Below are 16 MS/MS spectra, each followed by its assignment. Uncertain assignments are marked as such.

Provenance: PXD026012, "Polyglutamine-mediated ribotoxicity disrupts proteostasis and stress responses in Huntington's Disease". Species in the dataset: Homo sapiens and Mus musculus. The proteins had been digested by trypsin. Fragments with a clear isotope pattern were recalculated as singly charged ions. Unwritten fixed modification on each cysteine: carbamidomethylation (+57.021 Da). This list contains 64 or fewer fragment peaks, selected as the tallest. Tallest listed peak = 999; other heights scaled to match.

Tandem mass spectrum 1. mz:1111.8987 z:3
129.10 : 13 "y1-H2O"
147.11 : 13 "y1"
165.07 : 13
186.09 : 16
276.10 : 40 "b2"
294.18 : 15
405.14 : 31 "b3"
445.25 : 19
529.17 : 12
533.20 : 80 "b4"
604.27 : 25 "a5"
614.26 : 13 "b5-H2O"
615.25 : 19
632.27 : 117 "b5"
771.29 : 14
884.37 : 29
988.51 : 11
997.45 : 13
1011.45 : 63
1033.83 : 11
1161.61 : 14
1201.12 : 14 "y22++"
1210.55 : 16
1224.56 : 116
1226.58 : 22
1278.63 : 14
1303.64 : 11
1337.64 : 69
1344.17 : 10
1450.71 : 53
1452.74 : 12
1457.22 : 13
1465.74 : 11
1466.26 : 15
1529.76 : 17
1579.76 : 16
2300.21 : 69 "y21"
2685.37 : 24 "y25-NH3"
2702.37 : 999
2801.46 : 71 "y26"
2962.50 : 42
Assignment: M[Oxidation]QEQVPGFTPGLAILQVGDRDDSNLYINVK [60%]; alternatively something else [40%]

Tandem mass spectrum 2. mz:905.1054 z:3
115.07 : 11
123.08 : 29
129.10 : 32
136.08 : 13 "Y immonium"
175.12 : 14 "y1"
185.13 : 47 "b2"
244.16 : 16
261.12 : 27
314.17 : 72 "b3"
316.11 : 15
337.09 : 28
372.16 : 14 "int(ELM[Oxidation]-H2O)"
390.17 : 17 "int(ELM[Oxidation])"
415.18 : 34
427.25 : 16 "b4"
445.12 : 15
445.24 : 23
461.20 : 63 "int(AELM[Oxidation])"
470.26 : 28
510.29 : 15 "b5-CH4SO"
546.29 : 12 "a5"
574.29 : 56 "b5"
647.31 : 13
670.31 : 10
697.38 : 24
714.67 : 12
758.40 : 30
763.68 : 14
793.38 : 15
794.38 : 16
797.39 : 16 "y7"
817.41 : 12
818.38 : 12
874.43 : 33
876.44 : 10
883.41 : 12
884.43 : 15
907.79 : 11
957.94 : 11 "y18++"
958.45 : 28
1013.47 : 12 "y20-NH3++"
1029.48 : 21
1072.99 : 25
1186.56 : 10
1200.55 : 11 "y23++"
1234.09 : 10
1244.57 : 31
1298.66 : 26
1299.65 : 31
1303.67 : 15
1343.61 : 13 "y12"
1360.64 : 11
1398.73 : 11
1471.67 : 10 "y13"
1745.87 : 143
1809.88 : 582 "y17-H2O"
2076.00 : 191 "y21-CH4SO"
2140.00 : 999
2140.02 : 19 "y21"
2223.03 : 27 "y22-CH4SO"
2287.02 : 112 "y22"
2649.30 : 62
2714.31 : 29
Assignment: IAELM[Oxidation]PGASGAEVKGVCTEAGM[Oxidation]YALR [90%]
Intensity explained: 41%

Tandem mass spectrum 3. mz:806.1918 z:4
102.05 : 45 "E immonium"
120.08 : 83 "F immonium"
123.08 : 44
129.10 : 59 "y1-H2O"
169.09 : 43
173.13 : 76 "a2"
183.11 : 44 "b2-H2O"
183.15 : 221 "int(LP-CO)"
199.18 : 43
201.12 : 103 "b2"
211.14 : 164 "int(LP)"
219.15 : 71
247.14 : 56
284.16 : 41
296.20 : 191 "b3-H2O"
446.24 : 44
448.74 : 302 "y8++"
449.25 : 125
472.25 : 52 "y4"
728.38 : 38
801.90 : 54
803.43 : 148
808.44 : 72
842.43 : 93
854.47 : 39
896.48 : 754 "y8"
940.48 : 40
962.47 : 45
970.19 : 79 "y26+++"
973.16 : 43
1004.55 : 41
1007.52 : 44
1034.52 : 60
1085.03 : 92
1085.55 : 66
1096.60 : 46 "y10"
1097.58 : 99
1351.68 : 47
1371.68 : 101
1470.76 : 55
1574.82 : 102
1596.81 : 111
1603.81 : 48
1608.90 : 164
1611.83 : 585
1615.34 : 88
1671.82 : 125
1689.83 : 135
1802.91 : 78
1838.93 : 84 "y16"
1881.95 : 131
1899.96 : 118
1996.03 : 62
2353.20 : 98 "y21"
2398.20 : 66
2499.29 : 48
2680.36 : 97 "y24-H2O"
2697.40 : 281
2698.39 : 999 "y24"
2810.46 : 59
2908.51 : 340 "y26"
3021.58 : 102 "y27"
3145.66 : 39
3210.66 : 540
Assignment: ISLPLPTFSSLNLRETNLESLPLVDTHSK [90%]
Intensity explained: 47%
Protein match: Vimentin (Vim, P20152)
Taxon: Mus musculus

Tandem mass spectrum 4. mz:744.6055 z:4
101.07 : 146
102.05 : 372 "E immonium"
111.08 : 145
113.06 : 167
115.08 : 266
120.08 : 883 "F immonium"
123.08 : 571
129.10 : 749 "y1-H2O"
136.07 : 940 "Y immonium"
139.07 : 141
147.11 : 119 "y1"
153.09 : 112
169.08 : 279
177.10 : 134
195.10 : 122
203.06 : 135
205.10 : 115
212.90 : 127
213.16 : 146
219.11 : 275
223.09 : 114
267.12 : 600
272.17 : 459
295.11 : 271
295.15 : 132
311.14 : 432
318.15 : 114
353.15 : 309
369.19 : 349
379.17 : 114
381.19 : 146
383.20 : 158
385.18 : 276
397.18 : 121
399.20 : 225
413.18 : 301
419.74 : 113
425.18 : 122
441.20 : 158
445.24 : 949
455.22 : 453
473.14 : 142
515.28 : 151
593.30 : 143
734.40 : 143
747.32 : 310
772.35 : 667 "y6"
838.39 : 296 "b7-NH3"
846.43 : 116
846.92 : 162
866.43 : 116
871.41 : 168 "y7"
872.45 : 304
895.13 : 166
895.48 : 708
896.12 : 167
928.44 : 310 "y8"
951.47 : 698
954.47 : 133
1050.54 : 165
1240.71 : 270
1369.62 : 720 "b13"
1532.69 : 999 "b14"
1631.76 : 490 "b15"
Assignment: DPTNIKWGEAGAEYVVESTGVFTTM[Oxidation]EK [90%]
Intensity explained: 35%

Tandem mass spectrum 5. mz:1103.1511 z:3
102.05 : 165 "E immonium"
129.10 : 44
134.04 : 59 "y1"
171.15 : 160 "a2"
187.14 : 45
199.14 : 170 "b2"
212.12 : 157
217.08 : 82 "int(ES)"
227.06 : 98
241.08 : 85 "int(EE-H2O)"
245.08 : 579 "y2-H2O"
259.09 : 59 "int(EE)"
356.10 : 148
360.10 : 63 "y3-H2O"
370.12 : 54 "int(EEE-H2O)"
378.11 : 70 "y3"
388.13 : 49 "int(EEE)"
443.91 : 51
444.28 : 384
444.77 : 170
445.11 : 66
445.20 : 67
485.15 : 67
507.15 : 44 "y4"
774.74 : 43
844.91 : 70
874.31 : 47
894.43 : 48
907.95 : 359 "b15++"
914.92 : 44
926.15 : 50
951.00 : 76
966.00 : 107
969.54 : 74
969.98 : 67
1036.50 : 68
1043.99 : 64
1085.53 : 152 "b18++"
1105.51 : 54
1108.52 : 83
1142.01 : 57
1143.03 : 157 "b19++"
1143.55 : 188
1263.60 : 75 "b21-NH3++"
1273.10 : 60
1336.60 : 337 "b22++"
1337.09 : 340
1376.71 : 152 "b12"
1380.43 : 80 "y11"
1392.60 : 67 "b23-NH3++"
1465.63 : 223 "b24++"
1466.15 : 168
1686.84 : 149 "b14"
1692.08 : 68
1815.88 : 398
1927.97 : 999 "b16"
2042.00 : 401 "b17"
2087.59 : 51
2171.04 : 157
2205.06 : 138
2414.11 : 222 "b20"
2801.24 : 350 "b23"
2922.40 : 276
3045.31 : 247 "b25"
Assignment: VVANSKESYELRYFQINQDEEEEEDED [90%]
Intensity explained: 58%

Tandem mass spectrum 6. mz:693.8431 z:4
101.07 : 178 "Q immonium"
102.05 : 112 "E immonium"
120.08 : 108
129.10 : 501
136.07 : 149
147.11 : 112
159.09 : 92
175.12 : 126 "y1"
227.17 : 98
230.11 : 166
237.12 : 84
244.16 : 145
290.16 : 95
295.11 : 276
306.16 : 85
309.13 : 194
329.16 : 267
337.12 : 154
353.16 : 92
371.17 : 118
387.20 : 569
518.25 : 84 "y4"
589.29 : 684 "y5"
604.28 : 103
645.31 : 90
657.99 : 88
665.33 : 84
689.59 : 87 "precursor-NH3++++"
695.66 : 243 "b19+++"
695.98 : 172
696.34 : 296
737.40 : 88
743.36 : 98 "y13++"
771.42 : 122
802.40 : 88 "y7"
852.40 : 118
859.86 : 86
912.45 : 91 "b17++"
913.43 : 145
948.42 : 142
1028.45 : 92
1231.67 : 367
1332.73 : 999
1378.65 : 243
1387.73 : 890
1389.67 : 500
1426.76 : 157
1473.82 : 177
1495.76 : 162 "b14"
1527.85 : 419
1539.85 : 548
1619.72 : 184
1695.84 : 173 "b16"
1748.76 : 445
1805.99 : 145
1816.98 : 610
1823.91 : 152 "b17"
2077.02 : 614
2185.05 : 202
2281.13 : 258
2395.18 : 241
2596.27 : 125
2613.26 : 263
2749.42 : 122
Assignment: CSASNRIIAAKDHASIQM[Oxidation]NVAEVDR [90%]
Intensity explained: 15%

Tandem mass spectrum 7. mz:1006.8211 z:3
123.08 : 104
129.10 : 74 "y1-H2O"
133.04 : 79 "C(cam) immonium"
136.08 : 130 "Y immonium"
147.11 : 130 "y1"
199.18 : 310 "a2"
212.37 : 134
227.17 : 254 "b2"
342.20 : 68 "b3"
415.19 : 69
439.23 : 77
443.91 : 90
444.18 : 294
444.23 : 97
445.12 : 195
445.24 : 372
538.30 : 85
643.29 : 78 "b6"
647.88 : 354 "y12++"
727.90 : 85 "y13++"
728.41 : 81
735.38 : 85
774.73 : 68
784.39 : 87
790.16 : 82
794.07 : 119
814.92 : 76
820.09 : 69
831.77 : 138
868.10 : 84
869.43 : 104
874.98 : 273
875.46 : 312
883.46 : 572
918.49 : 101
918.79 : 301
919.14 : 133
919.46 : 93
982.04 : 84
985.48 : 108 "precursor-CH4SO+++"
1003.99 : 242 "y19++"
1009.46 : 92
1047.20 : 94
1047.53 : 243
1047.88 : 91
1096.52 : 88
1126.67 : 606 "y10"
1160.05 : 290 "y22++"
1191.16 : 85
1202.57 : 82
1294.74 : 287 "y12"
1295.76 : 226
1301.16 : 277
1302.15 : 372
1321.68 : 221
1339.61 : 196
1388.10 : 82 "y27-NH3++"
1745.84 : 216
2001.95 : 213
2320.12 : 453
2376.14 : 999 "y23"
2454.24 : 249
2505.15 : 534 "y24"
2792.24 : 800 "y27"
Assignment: LLDGDEGPNTGGM[Oxidation]GAYCPAPQVSKDLLVK [90%]
Intensity explained: 42%
Protein match: Trifunctional purine biosynthetic protein adenosine-3 (Gart, Q64737)
Taxon: Mus musculus

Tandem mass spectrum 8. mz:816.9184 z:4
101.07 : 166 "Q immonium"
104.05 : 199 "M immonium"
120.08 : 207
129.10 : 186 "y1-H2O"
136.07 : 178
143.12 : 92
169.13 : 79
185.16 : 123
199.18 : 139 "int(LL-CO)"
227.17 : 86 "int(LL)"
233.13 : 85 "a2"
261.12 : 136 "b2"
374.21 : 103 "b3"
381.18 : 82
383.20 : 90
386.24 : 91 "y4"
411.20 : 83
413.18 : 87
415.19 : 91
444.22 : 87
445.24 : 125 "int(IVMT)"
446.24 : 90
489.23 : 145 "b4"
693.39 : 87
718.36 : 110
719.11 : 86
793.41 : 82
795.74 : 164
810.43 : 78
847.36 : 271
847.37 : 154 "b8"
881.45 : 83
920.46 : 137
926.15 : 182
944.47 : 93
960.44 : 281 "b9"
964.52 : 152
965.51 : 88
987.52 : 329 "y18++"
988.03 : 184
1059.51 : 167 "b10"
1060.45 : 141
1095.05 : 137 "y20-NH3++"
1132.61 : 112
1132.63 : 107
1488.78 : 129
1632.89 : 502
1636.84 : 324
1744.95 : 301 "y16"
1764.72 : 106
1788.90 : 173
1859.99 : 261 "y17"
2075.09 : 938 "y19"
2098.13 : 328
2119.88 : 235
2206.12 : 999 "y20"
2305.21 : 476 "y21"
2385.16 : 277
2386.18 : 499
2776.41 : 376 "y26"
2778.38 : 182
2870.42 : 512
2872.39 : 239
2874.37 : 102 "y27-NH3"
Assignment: M[Oxidation]LLDPM[Oxidation]GGIVMTNDGNAILREIQVQHPAAK [90%]
Intensity explained: 46%

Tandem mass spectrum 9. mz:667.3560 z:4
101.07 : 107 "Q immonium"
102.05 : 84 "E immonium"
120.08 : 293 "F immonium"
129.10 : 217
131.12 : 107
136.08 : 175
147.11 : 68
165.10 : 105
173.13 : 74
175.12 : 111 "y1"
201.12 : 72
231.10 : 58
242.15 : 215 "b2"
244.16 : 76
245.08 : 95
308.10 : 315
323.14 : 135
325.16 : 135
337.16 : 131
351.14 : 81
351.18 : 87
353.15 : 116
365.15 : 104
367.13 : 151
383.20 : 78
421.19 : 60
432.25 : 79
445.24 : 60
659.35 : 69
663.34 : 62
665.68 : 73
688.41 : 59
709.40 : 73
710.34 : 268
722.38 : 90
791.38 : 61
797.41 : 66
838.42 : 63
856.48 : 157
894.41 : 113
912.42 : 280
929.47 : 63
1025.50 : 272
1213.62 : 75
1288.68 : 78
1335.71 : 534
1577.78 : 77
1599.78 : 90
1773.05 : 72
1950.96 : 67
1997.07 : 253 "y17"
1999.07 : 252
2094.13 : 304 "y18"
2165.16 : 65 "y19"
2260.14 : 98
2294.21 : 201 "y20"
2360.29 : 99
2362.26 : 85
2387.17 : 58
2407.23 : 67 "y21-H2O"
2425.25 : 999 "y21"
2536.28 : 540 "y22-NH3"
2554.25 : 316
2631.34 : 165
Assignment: LQMEAPHIIVGTPGRVFDM[Oxidation]LNRR [70%]; alternatively LQM[Oxidation]EAPHIIVGTPGRVFDMLNRR [20%]

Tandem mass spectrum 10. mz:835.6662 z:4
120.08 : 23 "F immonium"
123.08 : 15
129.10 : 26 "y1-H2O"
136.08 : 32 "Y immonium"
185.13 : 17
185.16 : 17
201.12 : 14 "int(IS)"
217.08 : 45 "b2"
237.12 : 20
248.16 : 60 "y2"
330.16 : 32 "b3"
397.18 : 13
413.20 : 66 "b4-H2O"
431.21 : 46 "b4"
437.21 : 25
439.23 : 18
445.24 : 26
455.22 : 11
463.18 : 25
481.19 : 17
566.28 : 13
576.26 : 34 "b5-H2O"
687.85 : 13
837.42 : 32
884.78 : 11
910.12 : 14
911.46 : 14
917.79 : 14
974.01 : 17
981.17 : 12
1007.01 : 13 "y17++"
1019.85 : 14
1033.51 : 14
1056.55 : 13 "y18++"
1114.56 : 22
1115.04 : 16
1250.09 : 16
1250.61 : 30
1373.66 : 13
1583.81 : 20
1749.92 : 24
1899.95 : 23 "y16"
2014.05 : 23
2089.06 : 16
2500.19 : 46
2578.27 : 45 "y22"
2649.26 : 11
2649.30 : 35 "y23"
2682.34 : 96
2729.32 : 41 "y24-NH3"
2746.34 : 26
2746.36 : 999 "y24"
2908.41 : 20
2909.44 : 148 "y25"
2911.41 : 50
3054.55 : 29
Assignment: TDITYPAGFM[Oxidation]DVISIDKTGENFRLIYDTK [90%]
Intensity explained: 67%
Protein match: Small ribosomal subunit protein eS4, X isoform (RPS4X, P62701)
Taxon: Homo sapiens

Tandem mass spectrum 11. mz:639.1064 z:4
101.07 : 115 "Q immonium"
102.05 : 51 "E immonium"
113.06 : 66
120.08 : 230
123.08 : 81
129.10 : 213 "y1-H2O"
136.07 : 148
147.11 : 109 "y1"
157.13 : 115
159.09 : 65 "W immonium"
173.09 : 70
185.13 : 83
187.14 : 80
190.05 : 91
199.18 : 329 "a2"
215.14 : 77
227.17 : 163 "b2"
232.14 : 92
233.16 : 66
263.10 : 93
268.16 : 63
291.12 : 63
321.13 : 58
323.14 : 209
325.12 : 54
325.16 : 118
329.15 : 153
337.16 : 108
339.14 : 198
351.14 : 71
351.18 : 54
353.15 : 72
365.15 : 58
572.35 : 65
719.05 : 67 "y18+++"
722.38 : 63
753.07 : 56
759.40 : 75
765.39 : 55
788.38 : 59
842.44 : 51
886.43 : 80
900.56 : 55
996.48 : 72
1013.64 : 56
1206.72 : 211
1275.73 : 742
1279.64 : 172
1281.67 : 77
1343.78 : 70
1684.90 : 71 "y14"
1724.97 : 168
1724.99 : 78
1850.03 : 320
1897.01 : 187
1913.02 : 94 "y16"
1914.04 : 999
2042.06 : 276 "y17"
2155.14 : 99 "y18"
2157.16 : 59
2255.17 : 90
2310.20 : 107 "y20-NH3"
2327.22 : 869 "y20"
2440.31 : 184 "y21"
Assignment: ILATIEDLDQKKNQALNIAWQK [90%]
Intensity explained: 30%
Protein match: Structural maintenance of chromosomes protein 2 (Smc2, Q8CG48)
Taxon: Mus musculus

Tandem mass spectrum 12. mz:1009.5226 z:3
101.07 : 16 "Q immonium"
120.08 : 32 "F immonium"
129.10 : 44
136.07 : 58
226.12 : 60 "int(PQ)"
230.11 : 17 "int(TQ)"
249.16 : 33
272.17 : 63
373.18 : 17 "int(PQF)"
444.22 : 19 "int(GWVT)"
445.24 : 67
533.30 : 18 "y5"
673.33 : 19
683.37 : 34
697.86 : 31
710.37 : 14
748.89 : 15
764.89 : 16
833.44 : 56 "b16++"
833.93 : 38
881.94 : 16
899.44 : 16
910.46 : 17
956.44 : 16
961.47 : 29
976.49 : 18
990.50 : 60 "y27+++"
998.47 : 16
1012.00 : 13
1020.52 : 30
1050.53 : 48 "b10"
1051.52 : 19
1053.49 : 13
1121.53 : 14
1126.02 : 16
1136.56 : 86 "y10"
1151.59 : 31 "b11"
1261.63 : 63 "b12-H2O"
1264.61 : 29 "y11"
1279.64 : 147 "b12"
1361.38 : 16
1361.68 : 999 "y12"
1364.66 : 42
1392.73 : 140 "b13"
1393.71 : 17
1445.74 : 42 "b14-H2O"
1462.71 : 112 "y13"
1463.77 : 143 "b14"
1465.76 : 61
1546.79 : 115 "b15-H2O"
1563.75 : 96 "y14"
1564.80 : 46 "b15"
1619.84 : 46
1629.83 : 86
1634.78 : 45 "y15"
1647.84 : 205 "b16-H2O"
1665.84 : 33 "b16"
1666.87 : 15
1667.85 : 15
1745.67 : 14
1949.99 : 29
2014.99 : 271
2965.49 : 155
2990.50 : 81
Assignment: GTLKGHNGWVTQIATTPQFPDMILSASR [90%]
Intensity explained: 64%
Protein match: Small ribosomal subunit protein RACK1 (RACK1, P63244)
Taxon: Homo sapiens

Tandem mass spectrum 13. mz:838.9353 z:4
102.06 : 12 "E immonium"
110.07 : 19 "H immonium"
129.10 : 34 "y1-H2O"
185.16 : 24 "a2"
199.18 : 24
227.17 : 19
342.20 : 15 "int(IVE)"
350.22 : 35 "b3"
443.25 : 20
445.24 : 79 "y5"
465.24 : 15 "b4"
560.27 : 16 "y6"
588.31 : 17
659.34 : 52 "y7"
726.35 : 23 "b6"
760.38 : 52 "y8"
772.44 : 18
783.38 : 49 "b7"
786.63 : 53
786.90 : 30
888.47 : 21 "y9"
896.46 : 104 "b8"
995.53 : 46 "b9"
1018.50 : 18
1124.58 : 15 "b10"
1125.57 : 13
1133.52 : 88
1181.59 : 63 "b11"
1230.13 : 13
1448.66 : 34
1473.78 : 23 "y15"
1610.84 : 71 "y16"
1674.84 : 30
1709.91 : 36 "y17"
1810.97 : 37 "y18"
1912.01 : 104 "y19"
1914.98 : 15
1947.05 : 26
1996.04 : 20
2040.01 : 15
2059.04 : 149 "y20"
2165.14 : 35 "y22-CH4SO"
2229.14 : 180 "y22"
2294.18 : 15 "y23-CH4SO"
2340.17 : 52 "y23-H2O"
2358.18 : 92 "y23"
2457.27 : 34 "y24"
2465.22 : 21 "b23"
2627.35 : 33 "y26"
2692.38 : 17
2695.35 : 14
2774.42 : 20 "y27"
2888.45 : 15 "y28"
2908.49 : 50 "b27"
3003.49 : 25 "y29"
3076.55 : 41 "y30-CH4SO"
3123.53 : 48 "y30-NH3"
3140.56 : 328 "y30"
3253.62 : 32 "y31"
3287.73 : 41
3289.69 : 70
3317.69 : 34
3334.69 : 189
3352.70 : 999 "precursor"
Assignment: VIHDNFGIVEGLM[Oxidation]TTVHAITATQKTVDGPSGK [99%]
Intensity explained: 79%

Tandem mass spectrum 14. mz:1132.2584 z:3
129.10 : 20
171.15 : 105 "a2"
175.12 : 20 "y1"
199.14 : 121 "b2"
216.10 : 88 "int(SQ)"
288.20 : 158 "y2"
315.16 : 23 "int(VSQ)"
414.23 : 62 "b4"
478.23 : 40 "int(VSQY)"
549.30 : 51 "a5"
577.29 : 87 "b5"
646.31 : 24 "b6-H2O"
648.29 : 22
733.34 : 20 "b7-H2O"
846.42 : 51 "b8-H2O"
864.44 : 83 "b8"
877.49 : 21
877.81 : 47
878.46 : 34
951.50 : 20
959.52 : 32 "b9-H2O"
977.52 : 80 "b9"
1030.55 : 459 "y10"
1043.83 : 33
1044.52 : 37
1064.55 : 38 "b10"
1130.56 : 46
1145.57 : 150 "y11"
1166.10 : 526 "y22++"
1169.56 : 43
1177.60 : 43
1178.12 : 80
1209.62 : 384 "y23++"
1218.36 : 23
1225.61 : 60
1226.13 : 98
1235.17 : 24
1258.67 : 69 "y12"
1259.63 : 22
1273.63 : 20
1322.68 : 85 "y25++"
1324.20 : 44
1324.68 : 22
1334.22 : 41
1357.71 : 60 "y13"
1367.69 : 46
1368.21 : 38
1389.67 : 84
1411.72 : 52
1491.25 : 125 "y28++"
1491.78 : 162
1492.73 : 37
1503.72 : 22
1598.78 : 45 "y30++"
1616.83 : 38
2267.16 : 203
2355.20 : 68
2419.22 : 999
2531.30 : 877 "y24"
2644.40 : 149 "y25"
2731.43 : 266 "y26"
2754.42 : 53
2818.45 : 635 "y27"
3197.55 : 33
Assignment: VVSQYSSLLSPMSVNAVM[Oxidation]KVIDPATATSVDLR [60%]; alternatively VVSQYSSLLSPM[Oxidation]SVNAVMKVIDPATATSVDLR [30%]

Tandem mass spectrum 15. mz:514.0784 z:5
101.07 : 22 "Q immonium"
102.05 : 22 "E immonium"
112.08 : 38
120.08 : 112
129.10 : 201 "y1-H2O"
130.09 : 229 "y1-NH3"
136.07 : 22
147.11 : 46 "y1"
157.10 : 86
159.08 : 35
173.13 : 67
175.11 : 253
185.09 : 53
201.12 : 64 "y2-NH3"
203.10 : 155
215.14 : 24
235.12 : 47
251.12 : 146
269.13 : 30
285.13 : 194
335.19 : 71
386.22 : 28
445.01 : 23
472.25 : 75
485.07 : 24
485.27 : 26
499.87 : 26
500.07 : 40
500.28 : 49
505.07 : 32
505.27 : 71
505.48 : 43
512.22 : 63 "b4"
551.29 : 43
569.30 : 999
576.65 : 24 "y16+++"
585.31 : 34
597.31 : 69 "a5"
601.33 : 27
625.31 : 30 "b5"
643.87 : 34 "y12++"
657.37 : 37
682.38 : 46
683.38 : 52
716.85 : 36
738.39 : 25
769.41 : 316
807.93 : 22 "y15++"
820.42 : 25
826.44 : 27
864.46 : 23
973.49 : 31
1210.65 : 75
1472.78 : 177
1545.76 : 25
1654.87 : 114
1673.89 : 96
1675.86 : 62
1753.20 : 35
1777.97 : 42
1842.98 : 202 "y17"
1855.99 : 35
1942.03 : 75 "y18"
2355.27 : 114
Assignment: LHNM[Oxidation]IVDLDNVVKKVQAAQSEAK [90%]
Intensity explained: 21%

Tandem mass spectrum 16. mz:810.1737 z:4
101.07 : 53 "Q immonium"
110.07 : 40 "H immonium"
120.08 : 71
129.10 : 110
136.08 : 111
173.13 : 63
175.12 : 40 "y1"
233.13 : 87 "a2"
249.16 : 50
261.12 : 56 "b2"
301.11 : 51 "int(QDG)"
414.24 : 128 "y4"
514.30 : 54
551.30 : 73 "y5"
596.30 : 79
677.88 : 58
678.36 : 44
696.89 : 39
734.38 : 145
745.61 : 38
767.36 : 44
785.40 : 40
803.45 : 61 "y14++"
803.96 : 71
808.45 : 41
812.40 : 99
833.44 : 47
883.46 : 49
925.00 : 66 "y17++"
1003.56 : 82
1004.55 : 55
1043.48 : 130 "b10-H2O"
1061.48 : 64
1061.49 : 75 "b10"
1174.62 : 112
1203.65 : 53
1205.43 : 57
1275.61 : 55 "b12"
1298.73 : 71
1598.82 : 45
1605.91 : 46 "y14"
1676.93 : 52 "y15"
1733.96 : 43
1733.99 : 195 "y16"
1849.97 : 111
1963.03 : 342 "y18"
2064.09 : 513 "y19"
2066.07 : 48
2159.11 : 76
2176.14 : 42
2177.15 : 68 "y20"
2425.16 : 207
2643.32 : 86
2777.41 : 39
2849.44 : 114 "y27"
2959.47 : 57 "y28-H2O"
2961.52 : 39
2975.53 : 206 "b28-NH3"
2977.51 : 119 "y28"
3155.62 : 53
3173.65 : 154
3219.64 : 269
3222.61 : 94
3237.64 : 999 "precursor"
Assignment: M[Oxidation]IQDGKGDVTITNDGATILKQMQVLHPAAR [90%]
Intensity explained: 54%